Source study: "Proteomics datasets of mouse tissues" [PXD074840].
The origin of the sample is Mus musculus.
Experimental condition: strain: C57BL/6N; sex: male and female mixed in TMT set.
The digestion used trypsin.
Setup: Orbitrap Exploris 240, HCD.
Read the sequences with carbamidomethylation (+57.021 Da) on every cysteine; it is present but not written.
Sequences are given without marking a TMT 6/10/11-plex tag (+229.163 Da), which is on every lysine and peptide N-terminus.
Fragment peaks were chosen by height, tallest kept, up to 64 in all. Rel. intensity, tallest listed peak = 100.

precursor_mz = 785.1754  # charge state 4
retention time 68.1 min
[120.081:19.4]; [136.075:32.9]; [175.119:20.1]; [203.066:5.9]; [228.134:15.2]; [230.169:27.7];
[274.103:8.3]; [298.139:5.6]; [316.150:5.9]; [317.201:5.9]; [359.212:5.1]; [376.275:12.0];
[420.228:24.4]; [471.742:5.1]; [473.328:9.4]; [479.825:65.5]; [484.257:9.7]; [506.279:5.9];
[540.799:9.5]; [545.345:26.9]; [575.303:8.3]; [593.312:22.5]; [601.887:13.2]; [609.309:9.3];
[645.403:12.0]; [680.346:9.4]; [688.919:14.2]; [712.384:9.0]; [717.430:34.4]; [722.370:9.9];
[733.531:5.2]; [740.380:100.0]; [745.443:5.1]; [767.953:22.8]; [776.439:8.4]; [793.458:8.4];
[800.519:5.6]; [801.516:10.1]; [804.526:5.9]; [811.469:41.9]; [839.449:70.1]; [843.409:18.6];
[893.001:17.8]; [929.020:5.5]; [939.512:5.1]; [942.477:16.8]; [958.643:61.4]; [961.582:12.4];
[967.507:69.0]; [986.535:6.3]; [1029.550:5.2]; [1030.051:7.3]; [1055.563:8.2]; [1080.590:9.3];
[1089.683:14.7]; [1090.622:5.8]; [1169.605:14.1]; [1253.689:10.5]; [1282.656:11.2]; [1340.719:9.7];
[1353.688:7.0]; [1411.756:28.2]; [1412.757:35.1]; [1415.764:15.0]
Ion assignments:
ion	m/z
y1	376.275
y2	733.531
y4	958.643
y4++	479.825
y5	1089.683
y5++	545.345
y6++	601.887
y7++	645.403
y8++	688.919
y9++	717.430
y10++	767.953
y11++	811.469
y12++	893.001
y15++	1029.550
b1	359.212
b2	506.279
b3	593.312
b4	740.380
b5	839.449
b6	967.507
b7	1080.590
b9	1282.656
b10	1353.688
b3-H2O	575.303
b4-H2O	722.370
a4	712.384
a6	939.512
SD internal	203.066
VQ internal	228.134
SDA internal	274.103
LSD-H2O internal	298.139
LSD internal	316.150
immonium F	120.081
immonium Y	136.075
whole tag	230.169
y15++ M+1	1030.051
Putative IDs:
#1 EFSFVQLSDAYSTGSSLMPQKK (firm, 99%)
PTMs: only the fixed ones
Chemical formula: C133[13C]12H228N29[15N]3O42S
Error: +0.1 ppm
Intensity explained: 71%
Protein: Argininosuccinate lyase (Asl, Q91YI0)
Location: 267-288
Precursor neutral mass: 3136.672 Da
Stretches of unproven order: S8-D9, P19-Q20
Probably co-isolated: SYEAYVLNIIR [z=2] - y1 175.119, b3 609.309, b4 680.346, b5 843.409, b6 942.477, y8 961.582, b7 1055.563, y9 1090.622, b8 1169.605, y10 1253.689